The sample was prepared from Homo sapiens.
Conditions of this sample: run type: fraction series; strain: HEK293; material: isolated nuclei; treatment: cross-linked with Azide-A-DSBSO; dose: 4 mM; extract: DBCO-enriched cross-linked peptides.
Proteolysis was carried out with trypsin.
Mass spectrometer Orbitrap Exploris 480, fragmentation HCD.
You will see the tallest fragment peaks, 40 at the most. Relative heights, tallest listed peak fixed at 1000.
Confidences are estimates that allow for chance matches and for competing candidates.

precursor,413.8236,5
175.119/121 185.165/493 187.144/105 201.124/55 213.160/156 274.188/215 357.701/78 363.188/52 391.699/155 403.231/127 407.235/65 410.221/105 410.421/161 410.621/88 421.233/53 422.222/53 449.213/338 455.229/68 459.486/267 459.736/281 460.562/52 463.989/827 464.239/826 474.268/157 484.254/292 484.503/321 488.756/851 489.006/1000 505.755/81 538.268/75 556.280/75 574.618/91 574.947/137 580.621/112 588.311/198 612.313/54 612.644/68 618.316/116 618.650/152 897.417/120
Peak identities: 410.421 (p-NH3^5); 175.119 (y_1+); 410.221 (p-H2O^5); 410.621 (p-NH3^5 13C); 505.755 (y_9++); 422.222 (b_8++); 363.188 (b_7-NH3++)
Proposed peptide: SAPKVC[+57.0215]VTVLPPDESGRPR (weak)
Observed mass: 2064.082 Da